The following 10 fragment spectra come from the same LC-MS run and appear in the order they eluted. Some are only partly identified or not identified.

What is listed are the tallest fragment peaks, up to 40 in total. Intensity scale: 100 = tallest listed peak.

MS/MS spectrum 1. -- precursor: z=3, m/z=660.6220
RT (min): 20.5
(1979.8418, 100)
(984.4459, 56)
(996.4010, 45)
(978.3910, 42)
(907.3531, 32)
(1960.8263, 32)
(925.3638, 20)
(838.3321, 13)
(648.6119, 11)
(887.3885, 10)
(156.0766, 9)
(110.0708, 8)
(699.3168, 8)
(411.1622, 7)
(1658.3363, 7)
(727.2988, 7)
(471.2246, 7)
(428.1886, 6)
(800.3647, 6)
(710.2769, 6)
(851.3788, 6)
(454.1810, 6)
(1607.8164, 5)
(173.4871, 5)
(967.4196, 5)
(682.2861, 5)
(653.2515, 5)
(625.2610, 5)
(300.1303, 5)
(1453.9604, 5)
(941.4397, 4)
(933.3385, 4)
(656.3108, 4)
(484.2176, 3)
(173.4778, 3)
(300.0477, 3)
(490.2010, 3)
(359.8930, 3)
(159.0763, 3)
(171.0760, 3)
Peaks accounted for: none made
What it could be: no peptide assigned
Observed mass: 1978.844 Da

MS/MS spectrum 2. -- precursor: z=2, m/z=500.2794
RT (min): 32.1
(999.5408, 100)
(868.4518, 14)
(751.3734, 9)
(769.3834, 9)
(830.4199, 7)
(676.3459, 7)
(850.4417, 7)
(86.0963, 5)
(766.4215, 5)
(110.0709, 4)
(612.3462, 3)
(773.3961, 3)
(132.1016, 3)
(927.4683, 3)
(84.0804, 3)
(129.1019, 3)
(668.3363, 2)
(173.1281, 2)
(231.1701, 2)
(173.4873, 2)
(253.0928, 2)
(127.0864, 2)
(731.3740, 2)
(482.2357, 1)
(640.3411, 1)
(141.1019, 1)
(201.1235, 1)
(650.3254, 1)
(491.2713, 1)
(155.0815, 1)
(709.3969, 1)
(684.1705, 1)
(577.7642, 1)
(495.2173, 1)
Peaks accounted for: {"imm(K-NH3)": 84.0804, "imm(L/I)": 86.0963, "imm(H)": 110.0709, "y1": 132.1016, "y2": 231.1701, "b4": 482.2357, "prec-H2O(2+)": 491.2713, "a6": 640.3411, "b6-H2O": 650.3254, "b6": 668.3363, "b7-H2O": 751.3734, "b7": 769.3834, "b8-H2O": 850.4417, "b8": 868.4518, "prec": 999.5408}
What it could be:
#1 KTHDSVTVL (prob. 0.95)
Elemental formula: C43H74N12O15
Calculated mass: 998.5397 Da
Protein: Uridine diphosphate glucose pyrophosphatase NUDT14 (NUDT14, O95848)
Location: 38-46
Observed mass: 998.544 Da

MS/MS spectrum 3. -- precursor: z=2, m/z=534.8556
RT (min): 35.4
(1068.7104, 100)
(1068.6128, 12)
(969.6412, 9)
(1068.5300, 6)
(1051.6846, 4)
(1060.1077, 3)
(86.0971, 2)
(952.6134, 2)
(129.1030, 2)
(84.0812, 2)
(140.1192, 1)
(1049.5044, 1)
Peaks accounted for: none made
What it could be: unassigned
Observed mass: 1067.697 Da

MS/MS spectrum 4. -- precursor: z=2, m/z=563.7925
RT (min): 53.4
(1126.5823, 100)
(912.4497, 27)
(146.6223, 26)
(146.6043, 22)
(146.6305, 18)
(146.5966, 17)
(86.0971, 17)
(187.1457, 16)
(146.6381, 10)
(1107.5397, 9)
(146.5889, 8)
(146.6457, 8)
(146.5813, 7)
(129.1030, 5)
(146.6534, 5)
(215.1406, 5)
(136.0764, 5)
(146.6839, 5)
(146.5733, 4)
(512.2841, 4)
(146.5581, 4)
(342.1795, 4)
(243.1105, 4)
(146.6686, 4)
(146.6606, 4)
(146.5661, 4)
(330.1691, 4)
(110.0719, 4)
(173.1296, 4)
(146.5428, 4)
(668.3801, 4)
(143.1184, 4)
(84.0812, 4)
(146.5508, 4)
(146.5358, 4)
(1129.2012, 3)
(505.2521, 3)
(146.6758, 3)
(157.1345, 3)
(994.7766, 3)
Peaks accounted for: {"imm(L/I)": 86.0971, "imm(H)": 110.0719, "a2": 187.1457, "b2": 215.1406, "y2": 243.1105, "b3": 330.1691, "y3": 342.1795, "y5": 512.2841, "y7": 668.3801, "y9": 912.4497, "prec": 1126.5823}
What it could be:
#1 TLDEGVGLVHS (prob. 0.98)
Elemental formula: C48H79N13O18
Calculated mass: 1125.5666 Da
Protein: Hydroxymethylglutaryl-CoA synthase, cytoplasmic (HMGCS1, Q01581)
Location: 476-486
Observed mass: 1125.570 Da

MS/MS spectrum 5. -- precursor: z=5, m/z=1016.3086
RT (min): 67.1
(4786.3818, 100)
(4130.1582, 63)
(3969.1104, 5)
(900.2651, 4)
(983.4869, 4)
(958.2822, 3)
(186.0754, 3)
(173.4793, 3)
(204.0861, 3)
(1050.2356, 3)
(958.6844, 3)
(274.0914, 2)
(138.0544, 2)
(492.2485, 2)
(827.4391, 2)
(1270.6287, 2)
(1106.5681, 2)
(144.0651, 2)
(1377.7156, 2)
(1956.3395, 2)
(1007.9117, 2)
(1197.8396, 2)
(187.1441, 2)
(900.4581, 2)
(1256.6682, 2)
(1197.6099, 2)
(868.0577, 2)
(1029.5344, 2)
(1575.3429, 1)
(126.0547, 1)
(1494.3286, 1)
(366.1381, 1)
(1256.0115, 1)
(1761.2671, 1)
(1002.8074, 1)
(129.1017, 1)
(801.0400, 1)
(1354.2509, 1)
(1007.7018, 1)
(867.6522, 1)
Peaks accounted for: none made
What it could be: none found
Observed mass: 5076.507 Da

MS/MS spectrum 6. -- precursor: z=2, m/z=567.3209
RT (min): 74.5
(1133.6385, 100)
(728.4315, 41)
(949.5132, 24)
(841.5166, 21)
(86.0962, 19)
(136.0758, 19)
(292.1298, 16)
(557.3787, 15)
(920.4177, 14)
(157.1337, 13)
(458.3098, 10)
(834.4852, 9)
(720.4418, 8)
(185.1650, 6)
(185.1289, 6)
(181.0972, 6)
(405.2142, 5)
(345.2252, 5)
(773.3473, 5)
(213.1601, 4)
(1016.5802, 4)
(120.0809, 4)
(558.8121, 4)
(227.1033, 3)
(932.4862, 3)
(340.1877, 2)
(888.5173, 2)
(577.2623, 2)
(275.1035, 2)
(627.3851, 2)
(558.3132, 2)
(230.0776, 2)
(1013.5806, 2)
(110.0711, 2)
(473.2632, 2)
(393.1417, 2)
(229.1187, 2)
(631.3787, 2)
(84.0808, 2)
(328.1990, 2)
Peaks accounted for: {"imm(L/I)": 86.0962, "imm(Y)": 136.0758, "b2": 229.1187, "y3-NH3": 328.1990, "y3": 345.2252, "y4": 458.3098, "y5": 557.3787, "prec-H2O(2+)": 558.3132, "prec-NH3(2+)": 558.8121, "b5": 577.2623, "y6": 720.4418, "y7": 834.4852, "prec": 1133.6385}
What it could be:
#1 VEANYVIVRA (prob. 0.99)
Elemental formula: C51H84N14O15
Calculated mass: 1132.6241 Da
Protein: Solute carrier family 35 member F2 (SLC35F2, Q8IXU6)
Location: 119-128
Observed mass: 1132.627 Da
Likely also present: YQLPEILRT/2 at m/z 566.82, with b2 292.1298, b3 405.2142, y5 631.3787, y6 728.4315, y7 841.5166, b8 1013.5806

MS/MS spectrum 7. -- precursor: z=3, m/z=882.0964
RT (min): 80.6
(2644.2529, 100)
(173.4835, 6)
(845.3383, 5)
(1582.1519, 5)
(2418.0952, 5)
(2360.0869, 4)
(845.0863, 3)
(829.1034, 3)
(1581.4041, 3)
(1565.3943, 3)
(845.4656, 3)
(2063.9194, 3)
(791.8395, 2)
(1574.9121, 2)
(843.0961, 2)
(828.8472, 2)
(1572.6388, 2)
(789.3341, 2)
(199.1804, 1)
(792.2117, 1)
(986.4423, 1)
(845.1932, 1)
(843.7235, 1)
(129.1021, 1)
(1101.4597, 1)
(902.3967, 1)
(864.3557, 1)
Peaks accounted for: none made
What it could be: unassigned
Observed mass: 2643.267 Da

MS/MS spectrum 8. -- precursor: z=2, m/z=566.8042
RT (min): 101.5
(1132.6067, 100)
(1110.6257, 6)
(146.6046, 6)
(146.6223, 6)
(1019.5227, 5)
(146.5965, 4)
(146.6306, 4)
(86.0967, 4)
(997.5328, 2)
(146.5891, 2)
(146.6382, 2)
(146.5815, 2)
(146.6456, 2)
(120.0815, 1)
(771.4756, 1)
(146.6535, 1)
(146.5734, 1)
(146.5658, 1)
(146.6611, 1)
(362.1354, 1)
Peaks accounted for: none made
What it could be: no confident match
Observed mass: 1131.594 Da

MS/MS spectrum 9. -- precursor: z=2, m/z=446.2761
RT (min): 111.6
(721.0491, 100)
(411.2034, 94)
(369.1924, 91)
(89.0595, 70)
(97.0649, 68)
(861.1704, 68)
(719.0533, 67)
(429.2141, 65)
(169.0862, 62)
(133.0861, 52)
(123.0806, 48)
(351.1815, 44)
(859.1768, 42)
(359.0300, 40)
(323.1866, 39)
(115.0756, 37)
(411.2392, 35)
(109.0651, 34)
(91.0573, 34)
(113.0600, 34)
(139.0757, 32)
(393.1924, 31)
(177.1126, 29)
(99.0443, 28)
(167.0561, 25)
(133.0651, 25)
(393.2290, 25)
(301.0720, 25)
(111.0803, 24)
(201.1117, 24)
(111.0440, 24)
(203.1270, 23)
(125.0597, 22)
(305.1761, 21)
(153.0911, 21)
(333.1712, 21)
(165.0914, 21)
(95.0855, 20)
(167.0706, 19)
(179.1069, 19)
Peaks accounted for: none made
What it could be: not identified
Observed mass: 890.538 Da

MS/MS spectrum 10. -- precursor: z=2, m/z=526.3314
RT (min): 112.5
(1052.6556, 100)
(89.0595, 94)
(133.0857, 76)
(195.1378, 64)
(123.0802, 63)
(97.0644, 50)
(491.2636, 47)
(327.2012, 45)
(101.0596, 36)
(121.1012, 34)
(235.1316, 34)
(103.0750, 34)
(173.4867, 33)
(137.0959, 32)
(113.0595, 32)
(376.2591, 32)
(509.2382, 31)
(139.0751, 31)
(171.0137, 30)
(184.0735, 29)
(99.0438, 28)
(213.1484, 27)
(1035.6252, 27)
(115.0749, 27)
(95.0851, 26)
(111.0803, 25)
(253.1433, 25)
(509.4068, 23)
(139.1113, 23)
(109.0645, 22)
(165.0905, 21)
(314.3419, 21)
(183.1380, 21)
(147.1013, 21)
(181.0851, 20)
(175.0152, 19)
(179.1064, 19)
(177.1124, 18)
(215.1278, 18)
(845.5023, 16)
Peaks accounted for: none made
What it could be: not identified
Observed mass: 1050.648 Da

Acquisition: Organism of origin: Homo sapiens. Recorded for this sample: run type: fraction series; strain: SK-N-MC expressing HLA-A*02:01; material: cells; health: Ewing sarcoma; treatment: untreated; extract: HLA class I peptides (bb7.2 immunoprecipitation); fraction: 6. Was there a digestion step? No, the peptides were measured without protease treatment. Which instrument? Orbitrap Fusion.